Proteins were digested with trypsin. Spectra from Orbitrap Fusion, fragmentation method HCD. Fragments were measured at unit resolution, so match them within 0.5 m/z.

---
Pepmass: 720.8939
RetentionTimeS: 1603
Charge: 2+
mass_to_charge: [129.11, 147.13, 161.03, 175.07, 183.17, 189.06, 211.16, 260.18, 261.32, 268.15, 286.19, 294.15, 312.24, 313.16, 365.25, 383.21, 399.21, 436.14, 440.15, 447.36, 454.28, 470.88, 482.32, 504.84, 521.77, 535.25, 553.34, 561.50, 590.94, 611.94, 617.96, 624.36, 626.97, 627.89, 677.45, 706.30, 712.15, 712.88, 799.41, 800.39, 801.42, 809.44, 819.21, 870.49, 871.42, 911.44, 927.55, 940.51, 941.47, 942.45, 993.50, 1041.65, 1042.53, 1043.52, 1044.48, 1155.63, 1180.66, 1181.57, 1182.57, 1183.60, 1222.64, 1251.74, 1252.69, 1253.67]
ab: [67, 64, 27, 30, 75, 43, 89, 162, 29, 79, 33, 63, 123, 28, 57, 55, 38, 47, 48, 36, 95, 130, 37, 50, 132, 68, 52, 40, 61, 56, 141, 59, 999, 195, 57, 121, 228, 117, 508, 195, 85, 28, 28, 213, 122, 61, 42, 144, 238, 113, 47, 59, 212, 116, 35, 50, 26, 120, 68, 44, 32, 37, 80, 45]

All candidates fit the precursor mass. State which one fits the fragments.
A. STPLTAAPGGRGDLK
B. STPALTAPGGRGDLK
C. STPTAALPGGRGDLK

Select A (STPLTAAPGGRGDLK). b and y ions that find a matching peak: 19 for A, 14 for B and 12 for C.

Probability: 99%
Peak labels: 147.13 -> y1; 260.18 -> y2; 799.41 -> y8; 870.49 -> y9; 941.47 -> y10; 1042.53 -> y11; 521.77 -> y11^2+; 1155.63 -> y12; 1252.69 -> y13; 626.97 -> y13^2+; 677.45 -> y14^2+; 189.06 -> b2; 286.19 -> b3; 399.21 -> b4; 1181.57 -> b13; 129.11 -> y1-H2O; 617.96 -> y13-H2O^2+; 268.15 -> b3-H2O; 482.32 -> b5-H2O; 553.34 -> b6-H2O; 624.36 -> b7-H2O; 161.03 -> a2; 712.15 -> precursor-H2O^2+; 800.39 -> y8 13C; 871.42 -> y9 13C; 942.45 -> y10 13C; 1043.52 -> y11 13C; 1182.57 -> b13 13C; 1253.67 -> y13 13C